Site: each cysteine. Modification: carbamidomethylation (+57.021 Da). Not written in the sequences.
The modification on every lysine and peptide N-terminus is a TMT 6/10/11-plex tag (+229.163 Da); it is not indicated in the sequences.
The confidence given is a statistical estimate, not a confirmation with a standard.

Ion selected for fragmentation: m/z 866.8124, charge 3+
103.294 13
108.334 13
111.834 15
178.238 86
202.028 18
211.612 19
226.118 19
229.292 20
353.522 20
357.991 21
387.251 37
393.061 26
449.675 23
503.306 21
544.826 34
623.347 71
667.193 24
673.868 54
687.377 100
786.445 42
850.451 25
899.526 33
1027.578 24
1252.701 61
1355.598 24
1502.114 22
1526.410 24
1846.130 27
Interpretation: KAN(+0.98)NTQETPQQLVPSVASAR, probability 85%
Mods: deamidation on N3 | Elemental formula: C105[13C]8H190N30[15N]2O37 | Error: -1.0 ppm | Intensity explained: 51% | Bonds covered: 7 of 19
Annotated peaks: {"687.377": "y7", "623.347": "b7^2", "1252.701": "y12", "673.868": "b8^2", "786.445": "y8", "387.251": "b3^2", "899.526": "y9", "850.451": "b11^2", "1027.578": "y10", "226.118": "int PQ"}

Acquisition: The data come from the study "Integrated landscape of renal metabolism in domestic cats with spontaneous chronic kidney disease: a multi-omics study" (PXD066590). The sample material stems from Felis catus. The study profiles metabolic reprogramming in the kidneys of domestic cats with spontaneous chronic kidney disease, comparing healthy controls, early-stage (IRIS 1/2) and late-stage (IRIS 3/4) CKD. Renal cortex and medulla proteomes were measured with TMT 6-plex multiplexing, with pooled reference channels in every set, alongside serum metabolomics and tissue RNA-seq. The sample: material: kidney medulla. The digestion used trypsin. Spectra from Orbitrap Fusion Lumos.